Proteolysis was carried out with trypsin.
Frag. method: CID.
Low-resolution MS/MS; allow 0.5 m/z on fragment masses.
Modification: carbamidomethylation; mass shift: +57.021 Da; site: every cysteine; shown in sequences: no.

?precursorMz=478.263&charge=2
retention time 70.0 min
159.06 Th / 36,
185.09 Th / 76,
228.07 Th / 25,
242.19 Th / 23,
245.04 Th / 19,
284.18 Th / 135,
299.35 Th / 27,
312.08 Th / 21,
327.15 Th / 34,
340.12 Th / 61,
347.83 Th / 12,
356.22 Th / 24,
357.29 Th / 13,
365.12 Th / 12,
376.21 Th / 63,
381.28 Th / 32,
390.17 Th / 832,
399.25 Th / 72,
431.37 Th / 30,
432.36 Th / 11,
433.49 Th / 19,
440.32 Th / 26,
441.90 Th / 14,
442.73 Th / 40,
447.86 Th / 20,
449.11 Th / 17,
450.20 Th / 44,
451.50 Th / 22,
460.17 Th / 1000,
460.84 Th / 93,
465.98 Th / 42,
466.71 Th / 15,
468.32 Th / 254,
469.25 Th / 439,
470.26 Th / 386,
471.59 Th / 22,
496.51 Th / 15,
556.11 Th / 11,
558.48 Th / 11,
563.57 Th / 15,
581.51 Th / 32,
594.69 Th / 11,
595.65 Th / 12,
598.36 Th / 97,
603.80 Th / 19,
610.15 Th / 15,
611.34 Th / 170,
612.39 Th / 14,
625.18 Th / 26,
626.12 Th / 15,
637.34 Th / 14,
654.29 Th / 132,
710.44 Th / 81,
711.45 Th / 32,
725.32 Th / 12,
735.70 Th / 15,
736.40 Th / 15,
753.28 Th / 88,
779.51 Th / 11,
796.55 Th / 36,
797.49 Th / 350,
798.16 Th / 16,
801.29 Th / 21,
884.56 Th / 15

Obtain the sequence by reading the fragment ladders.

The precursor appears at m/z 478.263 with charge 2+; its neutral mass is 954.511 Da.

Starting from water plus a proton (19.018), the y series reads from the C-terminus:
y? 381.28: +362.26 = residues not identified by this step
y? 611.34: +230.06 = a gap, perhaps D + D, or E + T, or M + V
y? 710.44: +99.10 = V
y? 797.49: +87.05 = S
The gap from the last y ion to the whole peptide (MH+) is 158.03, which corresponds to a gap, perhaps A + S, or G + T

b series | from N-terminus | start H+ (1.007):
b2 159.06: +158.05 = a gap, perhaps A + S, or G + T
b? 460.17: +301.11 = a gap, perhaps D + W
b? 801.29: +341.12 = residues not identified by this step
End of the b ladder to MH+ - H2O: 136.22 = residues not identified by this step

Across the two ladders, b 460.17 to the complement of y 611.34: 114.98 = D
Across the two ladders, b 460.17 to the complement of y 381.28: 115.08 = D
Across the two ladders, b 801.29 to the complement of y 381.28: 226.04 = a gap, perhaps E + P, or L/I + L/I

The steps fix [gap 158.05]SVDD[gap 226.04][gap 136.22], where a mass stands for residues that they leave open.

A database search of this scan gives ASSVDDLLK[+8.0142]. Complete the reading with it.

AS accounts for the 158.05 gap (calc. 158.069).
LL accounts for the 226.04 gap (calc. 226.168).
K[+8.0142] accounts for the 136.22 gap (calc. 136.109).
The peptide's calculated mass is 954.511 Da.

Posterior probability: 99%
Fragment assignments:
159.06	b(2)
228.07	b(3)-H2O
327.15	b(4)-H2O
381.28	y(3)
390.17	y(7)-H2O++
399.25	y(7)++
442.73	y(8)++
460.17	b(5)
469.25	precursor-H2O++
611.34	y(5)
612.39	y(5) isotope
710.44	y(6)
711.45	y(6) isotope
797.49	y(7)
801.29	b(8)